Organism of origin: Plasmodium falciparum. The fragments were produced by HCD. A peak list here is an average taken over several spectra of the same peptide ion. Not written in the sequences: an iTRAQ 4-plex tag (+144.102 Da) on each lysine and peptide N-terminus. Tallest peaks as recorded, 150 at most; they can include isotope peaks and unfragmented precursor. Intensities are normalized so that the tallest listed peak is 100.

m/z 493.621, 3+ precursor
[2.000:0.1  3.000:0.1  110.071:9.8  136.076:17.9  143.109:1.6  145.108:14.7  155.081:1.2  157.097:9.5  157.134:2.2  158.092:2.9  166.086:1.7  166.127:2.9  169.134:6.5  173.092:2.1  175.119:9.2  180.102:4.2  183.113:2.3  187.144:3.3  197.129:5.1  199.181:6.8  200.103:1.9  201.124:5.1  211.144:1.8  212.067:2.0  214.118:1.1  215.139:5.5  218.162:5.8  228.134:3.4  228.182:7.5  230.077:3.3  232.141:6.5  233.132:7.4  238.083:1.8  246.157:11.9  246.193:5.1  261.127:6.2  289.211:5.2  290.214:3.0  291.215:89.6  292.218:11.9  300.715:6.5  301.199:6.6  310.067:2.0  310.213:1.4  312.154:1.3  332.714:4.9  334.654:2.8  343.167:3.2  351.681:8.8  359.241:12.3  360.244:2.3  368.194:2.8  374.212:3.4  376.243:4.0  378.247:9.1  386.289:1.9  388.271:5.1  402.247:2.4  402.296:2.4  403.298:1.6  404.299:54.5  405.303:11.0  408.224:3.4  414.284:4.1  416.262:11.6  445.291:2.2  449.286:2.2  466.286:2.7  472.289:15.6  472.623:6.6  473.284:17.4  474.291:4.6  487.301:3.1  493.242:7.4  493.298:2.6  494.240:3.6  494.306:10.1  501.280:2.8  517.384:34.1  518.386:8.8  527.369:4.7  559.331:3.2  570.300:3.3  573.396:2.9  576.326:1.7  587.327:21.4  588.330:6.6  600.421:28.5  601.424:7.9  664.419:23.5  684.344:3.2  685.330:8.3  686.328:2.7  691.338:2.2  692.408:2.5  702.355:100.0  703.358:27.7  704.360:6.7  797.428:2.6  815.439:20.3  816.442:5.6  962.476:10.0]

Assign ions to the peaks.
291.215  y1 +K
404.299  y2 +I
517.384  y3 +L
664.419  y4 +M[Oxidation]
332.714  y4 2+
374.212  y8 3+
246.157  b1 +T
359.241  b2 +L
473.284  b3 +N
587.327  b4 +N
702.355  b5 +D
815.439  b6 +I
962.476  b7 +M[Oxidation]
386.289  y2-H2O
600.421  y4-CH4SO
300.715  y4-CH4SO 2+
570.300  b4-NH3
684.344  b5-H2O
685.330  b5-NH3
797.428  b6-H2O
218.162  a1
445.291  a3
559.331  a4
472.289  parent-CH4SO 3+
228.134  int. LN
230.077  int. ND
233.132  int. IM[Oxidation]-CO
261.127  int. IM[Oxidation]
343.167  int. NDI
487.301  int. IM[Oxidation]LI
145.108  cleaved tag
292.218  y1 isotope
360.244  b2 isotope
405.303  y2 isotope
472.623  parent-CH4SO 3+ isotope
474.291  b3 isotope
518.386  y3 isotope
588.330  b4 isotope
601.424  y4-CH4SO isotope
686.328  b5-NH3 isotope
703.358  b5 isotope
704.360  b5 2nd isotope
816.442  b6 isotope

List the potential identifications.
TLNNDIM[Oxidation]LIK
Chance of being right: 0.99
Alternative assignments: nothing close